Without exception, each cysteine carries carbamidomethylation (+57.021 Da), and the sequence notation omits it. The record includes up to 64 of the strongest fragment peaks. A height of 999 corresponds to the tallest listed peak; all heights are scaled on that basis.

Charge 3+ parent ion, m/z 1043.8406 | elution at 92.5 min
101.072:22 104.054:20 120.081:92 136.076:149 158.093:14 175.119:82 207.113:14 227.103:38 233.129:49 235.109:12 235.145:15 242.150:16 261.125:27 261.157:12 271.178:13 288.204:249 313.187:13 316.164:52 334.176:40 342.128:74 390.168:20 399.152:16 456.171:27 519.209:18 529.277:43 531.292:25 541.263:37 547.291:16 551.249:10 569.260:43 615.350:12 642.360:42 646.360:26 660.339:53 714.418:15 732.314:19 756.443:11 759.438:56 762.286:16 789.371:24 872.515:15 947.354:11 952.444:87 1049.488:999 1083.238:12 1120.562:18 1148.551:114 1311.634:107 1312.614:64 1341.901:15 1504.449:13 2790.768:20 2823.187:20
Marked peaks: {"175.119": "y1", "288.204": "y2", "531.292": "y4", "660.339": "y5", "789.371": "y6", "952.444": "y7", "1049.488": "y8", "1148.551": "y9", "1311.634": "y10", "334.176": "b3", "646.360": "b6", "759.438": "b7", "872.515": "b8", "158.093": "y1-NH3", "271.178": "y2-NH3", "316.164": "b3-H2O", "207.113": "internal SF-CO", "227.103": "internal PE", "233.129": "internal PY-CO", "235.109": "internal SF", "242.150": "internal LQ", "261.125": "internal PY", "313.187": "internal LQA", "342.128": "internal PED", "390.168": "internal PYE", "399.152": "internal PEDG", "456.171": "internal PEDGG", "519.209": "internal PYEE", "569.260": "internal PEDGGL", "101.072": "imm(Q)", "104.054": "imm(M)", "120.081": "imm(F)", "136.076": "imm(Y)"}
Potential peptides:
1) VSFLQALLSCMPEDGGLYVPYEEQDLR [confident, 99%]
Elemental formula: C139H213N33O45S2
Theoretical neutral mass: 3128.4835 Da
Error: +5.3 ppm
Share of listed intensity explained: 86%
Cleavages seen: 13 of 26
Protein: Putative threonine synthase (FUT82_09745, A0A0B7GSZ3)
Observed mass: 3128.500 Da

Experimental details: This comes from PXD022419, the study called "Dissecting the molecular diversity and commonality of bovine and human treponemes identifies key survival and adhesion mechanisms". Digestion: trypsin. MS/MS acquired on Q Exactive.